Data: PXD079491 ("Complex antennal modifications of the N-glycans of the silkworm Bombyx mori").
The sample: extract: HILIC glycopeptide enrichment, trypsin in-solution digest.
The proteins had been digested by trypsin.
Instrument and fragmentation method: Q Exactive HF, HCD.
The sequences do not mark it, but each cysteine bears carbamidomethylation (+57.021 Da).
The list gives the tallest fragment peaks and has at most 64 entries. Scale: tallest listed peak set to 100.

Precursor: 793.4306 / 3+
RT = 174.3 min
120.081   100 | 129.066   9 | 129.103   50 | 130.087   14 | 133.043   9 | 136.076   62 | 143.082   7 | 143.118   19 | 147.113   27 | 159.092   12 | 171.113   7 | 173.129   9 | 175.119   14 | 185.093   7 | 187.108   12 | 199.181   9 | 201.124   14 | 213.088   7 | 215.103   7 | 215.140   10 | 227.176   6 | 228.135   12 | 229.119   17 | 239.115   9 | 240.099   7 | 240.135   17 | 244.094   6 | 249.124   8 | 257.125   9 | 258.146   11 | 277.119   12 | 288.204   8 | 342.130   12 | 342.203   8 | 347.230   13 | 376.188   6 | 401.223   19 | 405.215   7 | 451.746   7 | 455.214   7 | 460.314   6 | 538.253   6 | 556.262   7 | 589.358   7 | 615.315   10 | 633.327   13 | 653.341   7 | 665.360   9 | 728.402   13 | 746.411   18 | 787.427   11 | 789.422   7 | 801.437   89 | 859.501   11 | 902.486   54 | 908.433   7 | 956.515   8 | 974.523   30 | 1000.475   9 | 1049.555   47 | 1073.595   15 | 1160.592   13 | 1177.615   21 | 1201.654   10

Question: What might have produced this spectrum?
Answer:
1) EKFEVILDVQQFTPDEITVK 99%

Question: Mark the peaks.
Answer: 147.113 y1, 347.230 y3, 460.314 y4, 589.358 y5, 801.437 y7, 401.223 y7^2+, 902.486 y8, 451.746 y8^2+, 1049.555 y9, 1177.615 y10, 653.341 y11^2+, 258.146 b2, 405.215 b3, 633.327 b5, 746.411 b6, 859.501 b7, 974.523 b8, 1073.595 b9, 1201.654 b10, 665.360 b11^2+, 789.422 b13^2+, 129.103 y1-18, 130.087 y1-17, 1160.592 y10-17, 240.135 b2-18, 615.315 b5-18, 728.402 b6-18, 956.515 b8-18, 787.427 prec-18^3+, 173.129 internal TV-28, 185.093 internal PD-28, 187.108 internal DV-28, 199.181 internal IL-28, 201.124 internal TV, 213.088 internal PD, 215.103 internal DV, 215.140 internal IT, 227.176 internal IL, 228.135 internal VQ, 229.119 internal EV, 249.124 internal FT, 257.125 internal QQ, 277.119 internal FE, 342.130 internal PDE, 342.203 internal EVI, 376.188 internal FEV, 455.214 internal PDEI, 556.262 internal PDEIT, 120.081 imm(F)

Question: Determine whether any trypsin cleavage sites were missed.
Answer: Missed after K2; count 1.

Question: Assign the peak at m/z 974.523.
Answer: The peak at m/z 974.523 is assigned to b8, which represents the first 8 residues (EKFEVILD), charge 1+.